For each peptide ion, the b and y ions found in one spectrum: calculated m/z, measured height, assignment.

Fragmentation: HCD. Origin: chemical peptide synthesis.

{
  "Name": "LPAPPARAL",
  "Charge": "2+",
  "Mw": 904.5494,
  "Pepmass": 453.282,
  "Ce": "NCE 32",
  "mass": [211.144, 264.169, 282.181, 312.695, 396.740, 430.277, 527.330, 624.383, 695.420, 792.473],
  "I": [16, 7, 6, 100, 7, 2, 35, 66, 35, 12],
  "assignment": ["b2+", "y5++", "b3+", "y6++", "y8++", "y4+", "y5+", "y6+", "y7+", "y8+"]
}

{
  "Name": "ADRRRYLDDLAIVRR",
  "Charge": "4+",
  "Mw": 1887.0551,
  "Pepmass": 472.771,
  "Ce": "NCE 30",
  "mass": [175.119, 215.648, 272.190, 307.708, 328.191, 331.220, 349.521, 364.250, 387.863, 421.764, 425.558, 430.288, 449.237, 463.937, 466.265, 479.277, 515.971, 523.778, 535.819, 543.373, 571.988, 581.292, 617.351, 637.834, 673.352],
  "I": [39, 5, 8, 6, 3, 4, 1, 100, 16, 21, 3, 10, 4, 11, 3, 4, 4, 4, 3, 4, 9, 4, 6, 1, 3],
  "assignment": ["y1+", "y3++", "y4++", "y5++", "b5++", "y2+", "b8+++", "y6++", "b9+++", "y7++", "b10+++", "y3+", "b11+++", "y11+++", "b7++", "y8++", "y12+++", "b8++", "y9++", "y4+", "b14+++", "b9++", "y10++", "b10++", "b11++"]
}

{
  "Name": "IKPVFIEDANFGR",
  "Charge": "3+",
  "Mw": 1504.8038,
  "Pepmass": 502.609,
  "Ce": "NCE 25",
  "mass": [175.119, 232.140, 242.186, 247.130, 282.648, 293.192, 340.162, 349.734, 379.209, 404.683, 414.255, 438.307, 461.225, 471.768, 493.252, 507.287, 534.759, 564.289, 585.376, 632.820, 679.316, 696.867, 698.460, 808.358, 827.503, 921.442, 942.529, 1013.567, 1068.511, 1127.609],
  "I": [3, 20, 21, 6, 3, 3, 4, 5, 36, 3, 9, 2, 6, 13, 61, 2, 3, 41, 44, 28, 100, 11, 21, 75, 6, 9, 14, 4, 12, 2],
  "assignment": ["y1+", "y2+", "b2+", "y4++", "y5++", "b5++", "y6++", "b6++", "y3+", "y7++", "b7++", "b4+", "y8++", "b8++", "y4+", "b9++", "y9++", "y5+", "b5+", "y11++", "y6+", "y12++", "b6+", "y7+", "b7+", "y8+", "b8+", "b9+", "y9+", "b10+"]
}

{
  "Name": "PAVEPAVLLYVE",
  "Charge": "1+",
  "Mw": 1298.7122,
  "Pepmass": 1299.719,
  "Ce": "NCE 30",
  "mass": [169.097, 268.166, 397.208, 494.261, 565.298, 636.360, 664.366, 777.451, 890.535, 903.519, 1053.598],
  "I": [21, 52, 100, 7, 34, 19, 56, 52, 28, 9, 12],
  "assignment": ["b2+", "b3+", "b4+", "b5+", "b6+", "y5+", "b7+", "b8+", "b9+", "y8+", "b10+"]
}

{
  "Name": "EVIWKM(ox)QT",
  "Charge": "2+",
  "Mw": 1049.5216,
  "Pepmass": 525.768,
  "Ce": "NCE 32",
  "mass": [120.066, 229.118, 248.124, 342.202, 355.171, 395.159, 411.713, 461.247, 523.254, 528.282, 656.377, 709.334],
  "I": [22, 100, 4, 11, 5, 55, 15, 3, 96, 2, 1, 99],
  "assignment": ["y1+", "b2+", "y2+", "b3+", "y5++", "y3+", "y6++", "y7++", "y4+", "b4+", "b5+", "y5+"]
}

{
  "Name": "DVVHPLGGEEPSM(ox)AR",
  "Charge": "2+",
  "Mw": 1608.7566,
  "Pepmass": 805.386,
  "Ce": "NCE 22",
  "mass": [215.103, 314.171, 451.230, 548.283, 577.276, 580.274, 648.804, 661.367, 698.338, 718.388, 747.872, 892.383, 904.452, 949.404, 1033.495, 1062.488, 1159.541, 1296.600, 1435.652],
  "I": [2, 3, 76, 3, 10, 12, 49, 4, 20, 5, 12, 6, 3, 10, 10, 6, 100, 5, 2],
  "assignment": ["b2+", "b3+", "b4+", "b5+", "y5+", "y11++", "y12++", "b6+", "y13++", "b7+", "y14++", "y8+", "b9+", "y9+", "b10+", "y10+", "y11+", "y12+", "b14+"]
}

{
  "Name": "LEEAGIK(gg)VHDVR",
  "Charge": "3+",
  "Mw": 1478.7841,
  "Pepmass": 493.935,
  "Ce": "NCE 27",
  "mass": [175.119, 243.134, 274.187, 372.177, 389.214, 434.243, 490.785, 519.296, 526.273, 554.815, 619.336, 625.342, 683.857, 867.480],
  "I": [9, 47, 42, 6, 10, 11, 5, 33, 15, 39, 100, 16, 43, 15],
  "assignment": ["y1+", "b2+", "y2+", "b3+", "y3+", "y6++", "y7++", "y8++", "y4+", "y9++", "y10++", "y5+", "y11++", "y6+"]
}

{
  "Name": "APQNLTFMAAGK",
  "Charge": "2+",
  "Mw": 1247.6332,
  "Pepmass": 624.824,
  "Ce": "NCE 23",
  "mass": [169.097, 204.134, 275.171, 297.156, 346.208, 411.199, 477.249, 524.283, 540.779, 589.305, 624.317, 625.330, 725.365, 838.449, 952.492, 1080.551],
  "I": [3, 3, 2, 1, 2, 2, 1, 4, 6, 24, 5, 100, 7, 2, 4, 3],
  "assignment": ["b2+", "y2+", "y3+", "b3+", "y4+", "b4+", "y5+", "b5+", "y10++", "y11++", "y6+", "b6+", "y7+", "y8+", "y9+", "y10+"]
}